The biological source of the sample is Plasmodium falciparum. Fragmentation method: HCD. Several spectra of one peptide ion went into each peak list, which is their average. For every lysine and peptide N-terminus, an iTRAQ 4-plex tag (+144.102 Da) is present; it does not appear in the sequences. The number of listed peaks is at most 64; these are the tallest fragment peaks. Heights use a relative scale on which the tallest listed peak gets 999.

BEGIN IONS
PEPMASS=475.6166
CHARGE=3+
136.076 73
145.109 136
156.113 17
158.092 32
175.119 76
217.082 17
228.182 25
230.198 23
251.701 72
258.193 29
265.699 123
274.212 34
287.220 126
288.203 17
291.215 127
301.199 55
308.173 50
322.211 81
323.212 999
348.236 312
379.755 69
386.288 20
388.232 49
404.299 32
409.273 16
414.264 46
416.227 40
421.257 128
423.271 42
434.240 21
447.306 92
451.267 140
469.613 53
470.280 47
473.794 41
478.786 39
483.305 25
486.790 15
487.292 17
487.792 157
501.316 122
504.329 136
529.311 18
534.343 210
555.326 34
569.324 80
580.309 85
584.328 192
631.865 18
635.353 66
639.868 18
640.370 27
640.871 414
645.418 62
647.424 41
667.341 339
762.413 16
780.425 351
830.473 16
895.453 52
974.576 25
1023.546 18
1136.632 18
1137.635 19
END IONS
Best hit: LKDISEYIR
P(correct): 0.99
PTMs: only the fixed ones; Calculated monoisotopic mass: 1423.8278 Da; Bond coverage: 8 of 8; Protein's organism: Plasmodium falciparum; Order not fixed by the main ion series: none
Peak identities: 175.12 is y1, 288.20 is y2, 451.27 is y3, 580.31 is y4, 667.34 is y5, 780.43 is y6, 895.45 is y7, 584.33 is y8^2+, 258.19 is b1, 265.70 is b2^2+, 645.42 is b3, 323.21 is b3^2+, 379.76 is b4^2+, 423.27 is b5^2+, 974.58 is b6, 487.79 is b6^2+, 1137.64 is b7, 569.32 is b7^2+, 158.09 is y1-NH3, 434.24 is y3-NH3, 762.41 is y6-H2O, 414.26 is b5-H2O^2+, 478.79 is b6-H2O^2+, 230.20 is a1, 469.61 is parent-H2O^3+, 217.08 is SE internal, 388.23 is KD internal, 501.32 is KDI internal, 136.08 is imm. Y, 145.11 is tag ion